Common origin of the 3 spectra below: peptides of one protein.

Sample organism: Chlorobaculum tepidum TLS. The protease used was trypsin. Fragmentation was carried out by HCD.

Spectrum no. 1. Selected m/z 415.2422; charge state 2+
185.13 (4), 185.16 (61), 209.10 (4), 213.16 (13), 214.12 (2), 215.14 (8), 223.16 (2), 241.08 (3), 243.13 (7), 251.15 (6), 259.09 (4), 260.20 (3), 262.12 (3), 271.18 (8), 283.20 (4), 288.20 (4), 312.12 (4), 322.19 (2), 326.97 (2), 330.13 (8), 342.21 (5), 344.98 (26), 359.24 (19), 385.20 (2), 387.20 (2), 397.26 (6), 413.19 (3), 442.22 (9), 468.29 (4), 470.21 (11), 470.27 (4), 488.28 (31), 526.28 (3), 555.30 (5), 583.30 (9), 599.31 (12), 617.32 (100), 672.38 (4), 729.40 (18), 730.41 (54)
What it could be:
#1 VLEEALR [0.99]
Peak annotations: 185.13 (int(AL)) | 185.16 (a2) | 213.16 (b2) | 215.14 (int(LE-28)) | 241.08 (int(EE-18)) | 243.13 (int(LE)) | 259.09 (int(EE)) | 271.18 (y2-17) | 288.20 (y2) | 312.12 (int(EEA-18)) | 330.13 (int(EEA)) | 342.21 (y3-17) | 359.24 (y3) | 470.27 (y4-18) | 488.28 (y4) | 599.31 (y5-18) | 617.32 (y5) | 730.41 (y6)
Likely co-fragmented peptide: VGGFAHLK/2 at m/z 414.74, with 214.12 (b3) | 260.20 (y2) | 397.26 (y3) | 468.29 (y4) | 672.38 (y6) | 729.40 (y7)

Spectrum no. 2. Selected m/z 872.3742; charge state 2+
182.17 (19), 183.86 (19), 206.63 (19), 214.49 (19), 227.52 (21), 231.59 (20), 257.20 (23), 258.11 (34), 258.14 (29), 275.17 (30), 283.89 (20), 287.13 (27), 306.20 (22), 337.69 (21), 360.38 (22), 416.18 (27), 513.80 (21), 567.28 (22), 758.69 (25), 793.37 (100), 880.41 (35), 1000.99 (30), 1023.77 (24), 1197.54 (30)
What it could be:
#1 SAQEMSETSPEYEQK [0.99]
Peak annotations: 258.11 (int(QE)) | 258.14 (y2-17) | 275.17 (y2) | 287.13 (b3) | 416.18 (b4) | 567.28 (y4) | 793.37 (y6) | 880.41 (y7) | 1197.54 (y10)

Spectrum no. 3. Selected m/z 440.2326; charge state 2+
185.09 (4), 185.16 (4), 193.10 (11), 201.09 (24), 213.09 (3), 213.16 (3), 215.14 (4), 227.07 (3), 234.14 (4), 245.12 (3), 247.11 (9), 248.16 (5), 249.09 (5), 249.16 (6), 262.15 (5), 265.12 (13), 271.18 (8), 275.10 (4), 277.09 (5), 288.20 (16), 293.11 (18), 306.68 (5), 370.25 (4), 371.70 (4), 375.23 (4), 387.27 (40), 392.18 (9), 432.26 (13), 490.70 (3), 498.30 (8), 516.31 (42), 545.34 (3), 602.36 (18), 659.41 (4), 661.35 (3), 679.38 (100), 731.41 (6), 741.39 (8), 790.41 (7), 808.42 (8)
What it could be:
#1 AEYEVLR [0.99]
Peak annotations: 185.16 (int(VL-28)) | 201.09 (b2) | 213.16 (int(VL)) | 265.12 (int(EY-28)) | 271.18 (y2-17) | 275.10 (int(EY-18)) | 288.20 (y2) | 293.11 (int(EY)) | 370.25 (y3-17) | 387.27 (y3) | 392.18 (int(YEV)) | 498.30 (y4-18) | 516.31 (y4) | 679.38 (y5) | 790.41 (y6-18) | 808.42 (y6)
Likely co-fragmented peptide: M[Oxidation]EGLGISR/2 at m/z 439.72, with 262.15 (y2) | 277.09 (b2) | 375.23 (y3) | 432.26 (y4) | 545.34 (y5) | 602.36 (y6) | 731.41 (y7)

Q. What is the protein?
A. TPR domain protein (CT0764, Q8KEC5).

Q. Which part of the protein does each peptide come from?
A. SAQEMSETSPEYEQK (13-27), VLEEALR (114-120), AEYEVLR (181-187).

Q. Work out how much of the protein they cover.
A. Of 202 residues, they cover 29 (14%).